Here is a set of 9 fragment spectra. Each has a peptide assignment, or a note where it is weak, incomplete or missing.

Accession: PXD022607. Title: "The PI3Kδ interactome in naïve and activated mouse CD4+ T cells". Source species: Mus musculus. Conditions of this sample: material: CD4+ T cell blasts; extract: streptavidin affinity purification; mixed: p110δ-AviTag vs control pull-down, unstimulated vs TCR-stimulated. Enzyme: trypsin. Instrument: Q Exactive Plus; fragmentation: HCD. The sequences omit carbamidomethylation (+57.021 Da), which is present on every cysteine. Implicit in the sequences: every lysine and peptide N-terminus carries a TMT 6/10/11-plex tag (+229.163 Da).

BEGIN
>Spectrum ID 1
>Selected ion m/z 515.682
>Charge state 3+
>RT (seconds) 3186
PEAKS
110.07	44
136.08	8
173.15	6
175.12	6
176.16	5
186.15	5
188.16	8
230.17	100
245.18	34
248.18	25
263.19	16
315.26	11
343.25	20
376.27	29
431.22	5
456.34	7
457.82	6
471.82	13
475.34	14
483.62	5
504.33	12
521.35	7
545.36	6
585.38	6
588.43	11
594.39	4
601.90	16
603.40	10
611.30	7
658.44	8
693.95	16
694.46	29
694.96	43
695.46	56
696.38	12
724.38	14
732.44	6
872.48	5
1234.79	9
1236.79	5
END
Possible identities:
* IIKEVQK, likely, 75%
* LIKEVQK, unlikely, 25%
Interpreted peaks (top candidate): 230.17 [whole tag], 315.26 [a1+], 343.25 [b1+], 376.27 [y1+], 456.34 [b2+], 471.82 [b4++], 504.33 [y2+], 521.35 [b5++], 545.36 [y5++], 585.38 [b6++], 601.90 [y6++], 603.40 [y3+], 732.44 [y4+]

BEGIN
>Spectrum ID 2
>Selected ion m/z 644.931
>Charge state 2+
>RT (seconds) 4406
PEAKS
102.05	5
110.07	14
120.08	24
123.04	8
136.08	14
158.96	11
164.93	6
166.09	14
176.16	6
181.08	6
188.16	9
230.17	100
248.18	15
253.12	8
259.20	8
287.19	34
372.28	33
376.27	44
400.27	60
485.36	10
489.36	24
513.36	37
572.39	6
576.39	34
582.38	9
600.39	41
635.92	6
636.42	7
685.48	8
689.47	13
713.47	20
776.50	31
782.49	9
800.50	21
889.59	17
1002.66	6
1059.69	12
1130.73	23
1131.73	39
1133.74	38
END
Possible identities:
* GLLSLSLK, confident, 99%
Calculated mass: 1287.8532 Da | Cleavages seen: 7 of 7 | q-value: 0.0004 | Protein match: Synaptotagmin-like protein 1 (Sytl1, Q99N80) | Organism: Mus musculus | Residues whose order the peaks leave open: none
Interpreted peaks: 230.17 [whole tag], 259.20 [a1+], 287.19 [b1+], 372.28 [a2+], 376.27 [y1+], 400.27 [b2+], 485.36 [a3+], 489.36 [y2+], 513.36 [b3+], 572.39 [a4+], 576.39 [y3+], 582.38 [b4-H2O+], 600.39 [b4+], 635.92 [precursor-H2O++], 636.42 [precursor-H2O++ isotope], 685.48 [a5+], 689.47 [y4+], 713.47 [b5+], 776.50 [y5+], 782.49 [b6-H2O+], 800.50 [b6+], 889.59 [y6+], 1002.66 [y7+]

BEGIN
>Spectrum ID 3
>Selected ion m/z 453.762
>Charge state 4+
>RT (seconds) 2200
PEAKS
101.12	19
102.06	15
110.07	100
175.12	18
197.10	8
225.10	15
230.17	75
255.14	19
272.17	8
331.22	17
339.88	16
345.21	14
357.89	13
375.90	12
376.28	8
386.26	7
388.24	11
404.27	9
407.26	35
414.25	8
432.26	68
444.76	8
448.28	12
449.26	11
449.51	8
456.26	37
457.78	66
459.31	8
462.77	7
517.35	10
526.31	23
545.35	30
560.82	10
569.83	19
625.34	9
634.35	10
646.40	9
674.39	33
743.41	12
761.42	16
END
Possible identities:
* TTIESHTKPSPR, confident, 99%
Calculated mass: 1811.0307 Da | Cleavages seen: 10 of 11 | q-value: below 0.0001 | Protein match: Nuclear pore complex protein Nup214 (Nup214, Q80U93) | Organism: Mus musculus | Residues whose order the peaks leave open: P9-S10
Interpreted peaks: 102.06 [E immonium], 110.07 [H immonium], 175.12 [y1+], 197.10 [internal SH-CO], 225.10 [internal SH], 230.17 [whole tag], 255.14 [y2-NH3+], 272.17 [y2+], 331.22 [b1+], 404.27 [a2+], 407.26 [y5++], 414.25 [b2-H2O+], 432.26 [b2+], 449.26 [precursor-H2O++++], 449.51 [precursor-NH3++++], 456.26 [y4+], 457.78 [y6++], 459.31 [internal TK], 517.35 [a3+], 526.31 [y7++], 545.35 [b3+], 560.82 [y8-H2O++], 569.83 [y8++], 625.34 [y9-H2O++], 634.35 [y9++], 646.40 [a4+], 674.39 [b4+], 743.41 [b5-H2O+], 761.42 [b5+]

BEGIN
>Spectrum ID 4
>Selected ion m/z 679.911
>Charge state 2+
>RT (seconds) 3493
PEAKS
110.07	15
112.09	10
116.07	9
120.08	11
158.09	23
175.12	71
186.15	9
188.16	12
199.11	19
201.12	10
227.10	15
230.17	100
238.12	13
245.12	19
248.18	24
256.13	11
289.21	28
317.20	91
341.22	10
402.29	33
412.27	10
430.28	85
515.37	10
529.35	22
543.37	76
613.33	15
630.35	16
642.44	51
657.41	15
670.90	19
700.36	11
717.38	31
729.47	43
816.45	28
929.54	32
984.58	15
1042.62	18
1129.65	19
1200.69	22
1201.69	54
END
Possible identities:
* SILVSPTGLSR, confident, 99%
Calculated mass: 1357.8132 Da | Cleavages seen: 7 of 10 | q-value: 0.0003 | Protein match: Ribosomal RNA processing protein 1 homolog B (Rrp1b, Q91YK2) | Organism: Mus musculus | Residues whose order the peaks leave open: P6-G8, L9-S10
Interpreted peaks: 112.09 [R-NH3 immonium], 158.09 [y1-NH3+], 175.12 [y1+], 199.11 [internal PT], 201.12 [internal LS], 230.17 [whole tag], 238.12 [internal PTG-H2O], 245.12 [y2-NH3+], 256.13 [internal PTG], 289.21 [a1+], 317.20 [b1+], 402.29 [a2+], 412.27 [b2-H2O+], 430.28 [b2+], 515.37 [a3+], 543.37 [b3+], 613.33 [y6-NH3+], 630.35 [y6+], 642.44 [b4+], 670.90 [precursor-H2O++], 700.36 [y7-NH3+], 717.38 [y7+], 729.47 [b5+], 816.45 [y8+], 929.54 [y9+], 984.58 [b8+], 1042.62 [y10+]

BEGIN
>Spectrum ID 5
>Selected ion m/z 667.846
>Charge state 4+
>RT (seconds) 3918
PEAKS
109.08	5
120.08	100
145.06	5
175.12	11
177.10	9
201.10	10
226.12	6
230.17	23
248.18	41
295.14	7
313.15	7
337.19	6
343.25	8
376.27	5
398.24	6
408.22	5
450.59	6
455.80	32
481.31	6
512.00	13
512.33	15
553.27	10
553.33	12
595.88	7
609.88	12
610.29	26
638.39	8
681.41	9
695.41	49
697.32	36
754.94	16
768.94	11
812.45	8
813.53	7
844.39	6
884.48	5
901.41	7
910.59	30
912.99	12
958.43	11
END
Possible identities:
* ISSSKGSLGGGFSSGGFSGGSFSR, confident, 99%
Calculated mass: 2667.3658 Da | Cleavages seen: 15 of 23 | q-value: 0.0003 | Protein match: Keratin, type I cytoskeletal 10 (KRT10, P13645) | Organism: Homo sapiens | Residues whose order the peaks leave open: S2-K5, G6-S7, G20-S23
Interpreted peaks: 120.08 [F immonium], 145.06 [internal GS], 175.12 [y1+], 230.17 [whole tag], 343.25 [b1+], 481.31 [b5++], 553.27 [y5+], 553.33 [b7++], 609.88 [b8++], 610.29 [y6+], 638.39 [b9++], 695.41 [b11++], 697.32 [y7+], 768.94 [b12++], 812.45 [b13++], 844.39 [y8+], 884.48 [b15++], 901.41 [y9+], 912.99 [b16++], 958.43 [y10+]

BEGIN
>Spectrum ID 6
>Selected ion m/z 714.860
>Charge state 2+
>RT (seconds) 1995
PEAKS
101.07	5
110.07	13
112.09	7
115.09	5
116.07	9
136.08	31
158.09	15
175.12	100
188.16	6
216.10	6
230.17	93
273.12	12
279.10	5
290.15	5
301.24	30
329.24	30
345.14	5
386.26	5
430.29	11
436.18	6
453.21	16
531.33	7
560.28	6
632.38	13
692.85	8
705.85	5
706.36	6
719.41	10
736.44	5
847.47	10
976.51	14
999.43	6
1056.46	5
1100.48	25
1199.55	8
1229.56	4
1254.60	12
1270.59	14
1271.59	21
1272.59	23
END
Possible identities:
* VTTTSQEYDR, confident, 99%
Calculated mass: 1427.7095 Da | Cleavages seen: 9 of 9 | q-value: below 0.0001 | Protein match: Cyclin-G-associated kinase (Gak, Q99KY4) | Organism: Mus musculus | Residues whose order the peaks leave open: none
Interpreted peaks: 101.07 [Q immonium], 112.09 [R-NH3 immonium], 136.08 [Y immonium], 158.09 [y1-NH3+], 175.12 [y1+], 216.10 [internal SQ], 230.17 [whole tag], 273.12 [y2-NH3+], 279.10 [internal YD], 290.15 [y2+], 301.24 [a1+], 329.24 [b1+], 345.14 [internal SQE], 430.29 [b2+], 436.18 [y3-NH3+], 453.21 [y3+], 531.33 [b3+], 632.38 [b4+], 705.85 [precursor-H2O++], 706.36 [precursor-H2O++ isotope], 719.41 [b5+], 847.47 [b6+], 976.51 [b7+], 999.43 [y8+], 1100.48 [y9+], 1254.60 [b9+]

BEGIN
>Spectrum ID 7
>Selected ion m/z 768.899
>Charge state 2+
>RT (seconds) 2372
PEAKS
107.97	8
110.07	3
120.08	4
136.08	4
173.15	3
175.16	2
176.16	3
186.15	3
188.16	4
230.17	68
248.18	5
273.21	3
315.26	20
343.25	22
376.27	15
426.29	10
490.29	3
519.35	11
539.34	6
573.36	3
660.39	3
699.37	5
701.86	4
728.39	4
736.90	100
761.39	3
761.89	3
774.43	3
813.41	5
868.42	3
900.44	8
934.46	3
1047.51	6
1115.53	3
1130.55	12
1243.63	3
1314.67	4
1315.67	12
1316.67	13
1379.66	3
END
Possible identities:
* LM[Oxidation]FSNCYK, confident, 99%
Calculated mass: 1535.7882 Da | Cleavages seen: 7 of 7 | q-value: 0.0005 | Residues whose order the peaks leave open: none
Interpreted peaks: 120.08 [F immonium], 136.08 [Y immonium], 230.17 [whole tag], 315.26 [a1+], 343.25 [b1+], 376.27 [y1+], 426.29 [b2-CH4SO+], 490.29 [b2+], 539.34 [y2+], 573.36 [b3-CH4SO+], 660.39 [b4-CH4SO+], 699.37 [y3+], 736.90 [precursor-CH4SO++], 774.43 [b5-CH4SO+], 813.41 [y4+], 900.44 [y5+], 934.46 [b6-CH4SO+], 1047.51 [y6+], 1130.55 [y7-CH4SO+]

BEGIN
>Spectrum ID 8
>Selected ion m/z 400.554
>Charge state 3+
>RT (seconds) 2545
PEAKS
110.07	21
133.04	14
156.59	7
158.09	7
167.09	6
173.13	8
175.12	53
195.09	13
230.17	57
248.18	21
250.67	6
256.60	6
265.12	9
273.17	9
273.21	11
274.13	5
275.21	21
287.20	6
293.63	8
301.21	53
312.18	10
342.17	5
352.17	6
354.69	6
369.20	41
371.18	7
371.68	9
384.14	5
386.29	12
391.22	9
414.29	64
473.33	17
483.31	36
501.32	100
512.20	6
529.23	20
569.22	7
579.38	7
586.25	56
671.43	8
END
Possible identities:
* ALSLGCGHR, confident, 99%
Calculated mass: 1198.6444 Da | Cleavages seen: 8 of 8 | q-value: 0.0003 | Protein match: E3 ubiquitin-protein ligase TRIM34A (Trim34a, Q99PP6) | Organism: Mus musculus | Residues whose order the peaks leave open: none
Interpreted peaks: 110.07 [H immonium], 133.04 [C(cam) immonium], 156.59 [y2++], 158.09 [y1-NH3+], 167.09 [internal GH-CO], 175.12 [y1+], 195.09 [internal GH], 230.17 [whole tag], 256.60 [y4-NH3++], 265.12 [y4++], 273.21 [a1+], 293.63 [y5++], 301.21 [b1+], 312.18 [y2+], 352.17 [y3-NH3+], 369.20 [y3+], 386.29 [a2+], 414.29 [b2+], 473.33 [a3+], 483.31 [b3-H2O+], 501.32 [b3+], 512.20 [y4-NH3+], 529.23 [y4+], 569.22 [y5-NH3+], 586.25 [y5+], 671.43 [b5+]

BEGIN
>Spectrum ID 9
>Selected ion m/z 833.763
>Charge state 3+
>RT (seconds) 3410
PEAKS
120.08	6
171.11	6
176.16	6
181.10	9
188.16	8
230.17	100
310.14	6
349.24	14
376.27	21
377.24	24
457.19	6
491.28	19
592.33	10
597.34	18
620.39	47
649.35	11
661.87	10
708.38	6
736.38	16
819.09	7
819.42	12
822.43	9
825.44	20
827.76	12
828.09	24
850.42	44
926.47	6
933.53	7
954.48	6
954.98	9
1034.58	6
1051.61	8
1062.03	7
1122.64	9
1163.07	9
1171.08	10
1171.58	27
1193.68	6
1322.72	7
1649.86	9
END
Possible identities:
* FNTGSNPTEEAATSSRPFK, confident, 99%
Calculated mass: 2498.2807 Da | Cleavages seen: 12 of 18 | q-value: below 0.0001 | Protein match: FYN-binding protein 1 (Fyb1, O35601) | Organism: Mus musculus | Residues whose order the peaks leave open: P7-E9, T13-R16, P17-F18
Interpreted peaks: 120.08 [F immonium], 230.17 [whole tag], 349.24 [a1+], 376.27 [y1+], 377.24 [b1+], 457.19 [internal PTEE], 491.28 [b2+], 592.33 [b3+], 597.34 [y9++], 620.39 [y3+], 649.35 [b4+], 661.87 [y10++], 708.38 [a5+], 736.38 [b5+], 822.43 [a6+], 825.44 [y13++], 827.76 [precursor-H2O+++], 828.09 [precursor-NH3+++], 850.42 [b6+], 933.53 [y6-NH3+], 954.48 [y16++], 954.98 [y16++ isotope], 1034.58 [y7-NH3+], 1051.61 [y7+], 1062.03 [y18++], 1122.64 [y8+], 1193.68 [y9+], 1322.72 [y10+], 1649.86 [y13+]